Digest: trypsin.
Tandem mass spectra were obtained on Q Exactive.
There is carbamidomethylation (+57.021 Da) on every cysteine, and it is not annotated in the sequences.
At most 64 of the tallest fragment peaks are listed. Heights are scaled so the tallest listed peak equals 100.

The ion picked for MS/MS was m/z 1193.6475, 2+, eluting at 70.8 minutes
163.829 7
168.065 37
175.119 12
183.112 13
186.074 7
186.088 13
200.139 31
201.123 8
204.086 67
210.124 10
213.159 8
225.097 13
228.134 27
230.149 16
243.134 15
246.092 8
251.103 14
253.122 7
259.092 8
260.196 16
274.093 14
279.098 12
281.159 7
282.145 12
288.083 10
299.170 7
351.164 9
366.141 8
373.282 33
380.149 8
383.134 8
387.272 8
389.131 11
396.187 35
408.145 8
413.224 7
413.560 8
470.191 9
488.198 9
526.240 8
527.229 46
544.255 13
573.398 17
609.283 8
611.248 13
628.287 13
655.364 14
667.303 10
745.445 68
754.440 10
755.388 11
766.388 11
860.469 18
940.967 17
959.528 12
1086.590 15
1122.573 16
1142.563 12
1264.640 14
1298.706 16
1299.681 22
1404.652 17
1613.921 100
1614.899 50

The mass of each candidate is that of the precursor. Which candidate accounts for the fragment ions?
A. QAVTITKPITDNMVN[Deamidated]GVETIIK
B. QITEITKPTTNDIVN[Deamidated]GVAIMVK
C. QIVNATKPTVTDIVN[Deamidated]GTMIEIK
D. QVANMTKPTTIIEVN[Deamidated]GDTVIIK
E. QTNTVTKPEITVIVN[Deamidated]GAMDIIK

D (QVANMTKPTTIIEVN[Deamidated]GDTVIIK). The matched b and y ions number 3 for A, 0 for B, 1 for C, 11 for D and 2 for E.

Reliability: 99%
Fragment matches:
183.11,int(TV-H2O)
186.09,int(AN)
200.14,a2
201.12,int(TV)
210.12,b2-H2O
213.16,int(VI)
228.13,b2
230.15,int(TK)
243.13,int(IE)
246.09,int(NM)
260.20,y2
281.16,b3-H2O
282.15,b3-NH3
288.08,int(N[Deamidated]GD)
299.17,b3
373.28,y3
389.13,int(N[Deamidated]GDT)
396.19,b4-NH3
526.24,b5-H2O
527.23,b5-NH3
544.26,b5
573.40,y5
628.29,b6-NH3
655.36,int(PTTIIE)
745.45,y7
755.39,b7-H2O
860.47,y8
959.53,y9
1298.71,b12
1613.92,y15